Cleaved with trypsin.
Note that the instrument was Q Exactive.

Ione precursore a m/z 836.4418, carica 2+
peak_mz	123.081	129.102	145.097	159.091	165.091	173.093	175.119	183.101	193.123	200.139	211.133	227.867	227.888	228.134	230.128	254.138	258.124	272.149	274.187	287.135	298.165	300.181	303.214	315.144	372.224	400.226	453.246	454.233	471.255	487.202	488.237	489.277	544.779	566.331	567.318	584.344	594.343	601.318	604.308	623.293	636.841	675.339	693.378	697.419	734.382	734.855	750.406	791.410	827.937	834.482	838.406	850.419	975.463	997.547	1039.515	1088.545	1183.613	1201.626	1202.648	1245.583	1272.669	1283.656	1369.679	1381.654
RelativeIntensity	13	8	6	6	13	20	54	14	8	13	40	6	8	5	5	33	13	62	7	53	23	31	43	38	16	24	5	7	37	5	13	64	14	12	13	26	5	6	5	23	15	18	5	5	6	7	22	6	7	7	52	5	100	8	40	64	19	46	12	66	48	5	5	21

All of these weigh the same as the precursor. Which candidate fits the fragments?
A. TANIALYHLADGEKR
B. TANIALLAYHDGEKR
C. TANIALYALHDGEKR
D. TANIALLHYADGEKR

Choose D, TANIALLHYADGEKR. Tally of matched b and y ions: 21 for A, 22 for B, 19 for C and 26 for D.

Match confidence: secure, 99%
Annotation:
m/z 975.463: y8
m/z 1088.545: y9
m/z 489.277: y4
m/z 175.119: y1
m/z 287.135: b3
m/z 838.406: y7
m/z 1272.669: y11
m/z 1201.626: y10
m/z 303.214: y2
m/z 471.255: b5
m/z 584.344: b6
m/z 400.226: b4
m/z 750.406: y13²⁺
m/z 173.093: b2
m/z 1183.613: b11
m/z 675.339: y6
m/z 372.224: a4
m/z 636.841: y11²⁺
m/z 544.779: y9²⁺
m/z 200.139: internal NI-CO
m/z 567.318: b6-NH3
m/z 488.237: y8²⁺
m/z 566.331: b6-H2O
m/z 997.547: b9
m/z 454.233: b5-NH3
m/z 834.482: b8
m/z 827.937: precursor-NH3²⁺
m/z 601.318: y10²⁺
m/z 145.097: a2
m/z 453.246: b5-H2O
m/z 604.308: y5
m/z 1369.679: b13
m/z 693.378: y12²⁺
m/z 228.134: internal NI
m/z 697.419: b7